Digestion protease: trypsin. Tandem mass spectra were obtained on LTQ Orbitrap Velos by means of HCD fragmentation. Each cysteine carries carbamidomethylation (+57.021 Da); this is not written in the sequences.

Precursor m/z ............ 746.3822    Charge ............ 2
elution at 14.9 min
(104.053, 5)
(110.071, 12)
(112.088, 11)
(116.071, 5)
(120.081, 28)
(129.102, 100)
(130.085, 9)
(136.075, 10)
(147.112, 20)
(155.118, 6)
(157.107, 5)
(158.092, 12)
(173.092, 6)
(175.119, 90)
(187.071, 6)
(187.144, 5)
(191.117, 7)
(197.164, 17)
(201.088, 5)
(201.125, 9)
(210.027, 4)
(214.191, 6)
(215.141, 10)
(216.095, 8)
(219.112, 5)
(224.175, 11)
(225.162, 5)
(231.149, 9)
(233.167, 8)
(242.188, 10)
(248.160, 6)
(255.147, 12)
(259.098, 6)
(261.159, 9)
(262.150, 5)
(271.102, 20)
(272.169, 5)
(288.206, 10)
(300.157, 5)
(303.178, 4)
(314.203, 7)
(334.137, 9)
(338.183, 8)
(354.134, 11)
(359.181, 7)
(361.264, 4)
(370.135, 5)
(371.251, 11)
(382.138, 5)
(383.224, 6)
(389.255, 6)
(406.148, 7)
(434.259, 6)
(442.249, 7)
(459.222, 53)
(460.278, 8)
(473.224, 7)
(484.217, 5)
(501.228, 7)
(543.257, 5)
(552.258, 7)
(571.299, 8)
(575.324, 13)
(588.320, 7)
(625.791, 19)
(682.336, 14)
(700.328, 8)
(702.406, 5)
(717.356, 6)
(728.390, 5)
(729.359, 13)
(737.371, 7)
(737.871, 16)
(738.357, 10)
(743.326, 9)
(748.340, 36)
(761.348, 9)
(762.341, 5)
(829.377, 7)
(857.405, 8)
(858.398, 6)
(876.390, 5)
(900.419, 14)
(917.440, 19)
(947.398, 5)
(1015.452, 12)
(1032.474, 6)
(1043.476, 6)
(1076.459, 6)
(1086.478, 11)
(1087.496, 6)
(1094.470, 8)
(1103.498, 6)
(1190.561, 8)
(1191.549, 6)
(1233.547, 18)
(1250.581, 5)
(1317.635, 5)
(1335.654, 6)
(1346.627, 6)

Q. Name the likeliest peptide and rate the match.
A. KLFADAEEEQRR
Probability: 0.99

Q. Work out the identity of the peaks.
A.
ion	m/z
y1+	175.119
y4+	588.320
y5+	717.356
y7+	917.440
y7++	459.222
y8+	1032.474
y9+	1103.498
y9++	552.258
y10+	1250.581
y10++	625.791
y11++	682.336
b2+	242.188
b3+	389.255
b5+	575.324
b11+	1317.635
y1-H2O+	157.107
y1-NH3+	158.092
y3-NH3+	442.249
y4-NH3+	571.299
y5-NH3+	700.328
y6-NH3+	829.377
y7-NH3+	900.419
y8-NH3+	1015.452
y9-NH3+	1086.478
y9-H2O++	543.257
y10-NH3+	1233.547
y11-NH3+	1346.627
b2-H2O+	224.175
b2-NH3+	225.162
b3-H2O+	371.251
a2+	214.191
a3+	361.264
precursor-H2O++	737.371
precursor-NH3++	737.871
internal AE-CO	173.092
internal AD	187.071
internal FA-CO	191.117
internal AE	201.088
internal FA	219.112
internal LF-CO	233.167
internal LF	261.159
internal FAD	334.137
immonium R-NH3	112.088
immonium F	120.081

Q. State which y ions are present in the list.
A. y1, y4, y5, y7, y8, y9, y10 and y11.

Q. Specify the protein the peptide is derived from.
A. Vesicle-fusing ATPase (Nsf, P46460), residues 304 to 315.

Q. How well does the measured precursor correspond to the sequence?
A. From the calculated m/z, 746.3812, an error of +1.4 ppm follows.